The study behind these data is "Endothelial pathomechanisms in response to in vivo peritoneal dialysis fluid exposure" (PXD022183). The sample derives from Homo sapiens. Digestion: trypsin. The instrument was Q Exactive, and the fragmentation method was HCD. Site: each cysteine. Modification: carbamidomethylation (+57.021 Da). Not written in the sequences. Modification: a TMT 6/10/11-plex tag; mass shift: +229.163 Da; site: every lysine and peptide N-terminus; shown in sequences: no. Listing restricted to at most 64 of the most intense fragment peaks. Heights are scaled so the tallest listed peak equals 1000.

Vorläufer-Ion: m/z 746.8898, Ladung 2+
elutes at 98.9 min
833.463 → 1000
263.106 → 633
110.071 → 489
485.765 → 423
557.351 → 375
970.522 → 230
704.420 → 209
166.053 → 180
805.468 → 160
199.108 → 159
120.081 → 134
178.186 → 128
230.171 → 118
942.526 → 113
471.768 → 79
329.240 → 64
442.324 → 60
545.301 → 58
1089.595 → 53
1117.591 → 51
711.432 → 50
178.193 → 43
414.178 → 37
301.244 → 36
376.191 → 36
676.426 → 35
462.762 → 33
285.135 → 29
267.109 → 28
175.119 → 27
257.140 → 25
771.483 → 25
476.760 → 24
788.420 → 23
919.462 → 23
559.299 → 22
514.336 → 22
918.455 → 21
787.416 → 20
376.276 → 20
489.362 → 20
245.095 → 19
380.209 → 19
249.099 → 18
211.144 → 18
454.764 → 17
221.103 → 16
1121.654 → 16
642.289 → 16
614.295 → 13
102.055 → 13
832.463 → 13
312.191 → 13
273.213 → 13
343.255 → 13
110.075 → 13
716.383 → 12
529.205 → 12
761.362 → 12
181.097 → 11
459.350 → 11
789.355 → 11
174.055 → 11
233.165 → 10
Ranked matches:
  VLDFEHFLPM(ox) (70%)
  VLDFEHFLP(ox)M (25%)
Too few site-determining ions to place the modification firmly.
Protein: Myosin light polypeptide 6 (MYL6, P60660) | Protein positions: 64-73 | Precursor neutral mass: 1491.765 Da
Peak labels (first sequence): {"b5": 833.463, "y2": 263.106, "H immonium": 110.071, "b6²⁺": 485.765, "b3": 557.351, "b6": 970.522, "b4": 704.420, "y1": 166.053, "a5": 805.468, "y2-CH4SO": 199.108, "F immonium": 120.081, "intact tag": 230.171, "a6": 942.526, "b1": 329.240, "b2": 442.324, "a7": 1089.595, "b7": 1117.591, "internal-FEH": 414.178, "a1": 301.244, "y3": 376.191, "a4": 676.426, "internal-HF": 285.135, "internal-EH": 267.109, "internal-HF-CO": 257.140, "b6-H2O²⁺": 476.760, "b7²⁺": 559.299, "y2-H2O": 245.095, "internal-EH-H2O": 249.099, "internal-LP": 211.144, "E immonium": 102.055, "y3-CH4SO": 312.191, "internal-DFEH": 529.205, "y6": 789.355}